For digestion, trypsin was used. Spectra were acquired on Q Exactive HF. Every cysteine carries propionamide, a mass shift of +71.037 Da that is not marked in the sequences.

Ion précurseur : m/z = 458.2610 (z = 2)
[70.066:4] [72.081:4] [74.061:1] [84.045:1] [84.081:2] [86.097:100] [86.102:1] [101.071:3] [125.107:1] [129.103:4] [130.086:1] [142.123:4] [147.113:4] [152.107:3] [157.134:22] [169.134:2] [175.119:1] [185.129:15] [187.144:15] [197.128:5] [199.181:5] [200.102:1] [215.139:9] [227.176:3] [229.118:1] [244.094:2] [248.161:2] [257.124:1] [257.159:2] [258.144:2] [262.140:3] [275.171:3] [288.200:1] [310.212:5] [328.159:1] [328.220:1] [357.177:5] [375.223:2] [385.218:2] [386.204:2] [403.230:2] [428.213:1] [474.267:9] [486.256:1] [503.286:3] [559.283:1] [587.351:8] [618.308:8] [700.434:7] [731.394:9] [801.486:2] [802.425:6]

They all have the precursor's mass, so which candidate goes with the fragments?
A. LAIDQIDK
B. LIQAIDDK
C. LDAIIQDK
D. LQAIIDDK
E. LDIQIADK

Candidate A.

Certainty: secure
Fragment annotation:
86.097,immonium L/I
157.134,a2+
185.129,b2+
731.394,y6+
618.308,y5+
802.425,y7+
357.177,internal IDQ
147.113,y1+
129.103,y1-H2O+
503.286,y4+
101.071,immonium Q
262.140,y2+
244.094,internal DQ
84.081,immonium K-NH3
375.223,y3+
130.086,y1-NH3+
486.256,y4-NH3+
229.118,internal ID
428.213,internal AIDQ
84.045,immonium Q-NH3
Probably mixed in: LTLLAQQK, charge 2, m/z 457.79; its peaks: b2+ 215.139, y2+ 275.171, b3+ 328.220, y3+ 403.230, y4+ 474.267, y5+ 587.351, y6+ 700.434, y7+ 801.486